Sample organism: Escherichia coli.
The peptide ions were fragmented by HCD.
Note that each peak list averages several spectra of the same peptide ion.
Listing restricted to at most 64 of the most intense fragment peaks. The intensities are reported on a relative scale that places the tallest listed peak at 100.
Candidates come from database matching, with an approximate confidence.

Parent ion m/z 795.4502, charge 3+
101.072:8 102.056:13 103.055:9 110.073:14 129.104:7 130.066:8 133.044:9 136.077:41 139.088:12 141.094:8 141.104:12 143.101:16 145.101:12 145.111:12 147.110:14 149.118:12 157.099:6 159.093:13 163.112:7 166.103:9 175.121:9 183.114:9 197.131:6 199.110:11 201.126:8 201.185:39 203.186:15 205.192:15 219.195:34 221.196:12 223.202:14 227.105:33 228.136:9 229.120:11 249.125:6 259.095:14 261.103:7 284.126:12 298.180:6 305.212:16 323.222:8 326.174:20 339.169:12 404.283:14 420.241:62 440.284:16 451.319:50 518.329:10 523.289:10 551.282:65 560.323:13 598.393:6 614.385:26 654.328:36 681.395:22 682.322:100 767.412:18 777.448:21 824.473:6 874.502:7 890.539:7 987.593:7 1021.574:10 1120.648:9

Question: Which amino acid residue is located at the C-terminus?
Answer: Lysine, written K.

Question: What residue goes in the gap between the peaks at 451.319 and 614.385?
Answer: Here the gap is 163.066, a match for tyrosine (Y) with its residue mass of 163.063.

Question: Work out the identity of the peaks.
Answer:
imm. E	102.056
imm. Y	136.077
cleaved tag	305.212
b1	404.283
y1	451.319
b2	518.329
y2	614.385
b3	681.395
y3	777.448
b5-17	874.502
y4	890.539

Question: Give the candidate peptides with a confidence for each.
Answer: [iTRAQ8plex]-VNYLPEVVEFLYYK[iTRAQ8plex] (0.99)

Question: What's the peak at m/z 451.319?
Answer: mz=451.319; ion=y1; description=the last residue (K), charge 1+

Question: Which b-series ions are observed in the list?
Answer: b1, b2 and b3.

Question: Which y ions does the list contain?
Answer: y1, y2, y3 and y4.

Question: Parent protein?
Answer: Formate hydrogenlyase subunit 5 (hycE, P16431), residues 39 to 52.